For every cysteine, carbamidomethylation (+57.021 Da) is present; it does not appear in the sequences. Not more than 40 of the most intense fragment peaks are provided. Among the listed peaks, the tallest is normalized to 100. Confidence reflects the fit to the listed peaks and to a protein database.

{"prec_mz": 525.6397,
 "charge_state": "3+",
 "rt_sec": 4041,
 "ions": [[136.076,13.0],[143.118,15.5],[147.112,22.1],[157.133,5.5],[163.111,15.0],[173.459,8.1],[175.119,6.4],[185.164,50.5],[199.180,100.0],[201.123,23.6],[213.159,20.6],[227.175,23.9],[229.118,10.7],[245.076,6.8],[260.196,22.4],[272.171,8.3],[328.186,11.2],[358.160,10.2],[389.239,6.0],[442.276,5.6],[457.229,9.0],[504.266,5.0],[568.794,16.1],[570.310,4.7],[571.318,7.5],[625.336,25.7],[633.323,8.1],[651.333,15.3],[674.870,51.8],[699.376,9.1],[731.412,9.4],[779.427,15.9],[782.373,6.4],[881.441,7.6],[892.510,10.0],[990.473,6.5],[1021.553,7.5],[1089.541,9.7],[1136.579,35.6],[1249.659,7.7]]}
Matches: no reliable match

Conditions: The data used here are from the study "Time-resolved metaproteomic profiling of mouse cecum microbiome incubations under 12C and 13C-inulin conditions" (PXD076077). The protease used was trypsin. Instrument = Orbitrap Fusion; fragmentation = HCD.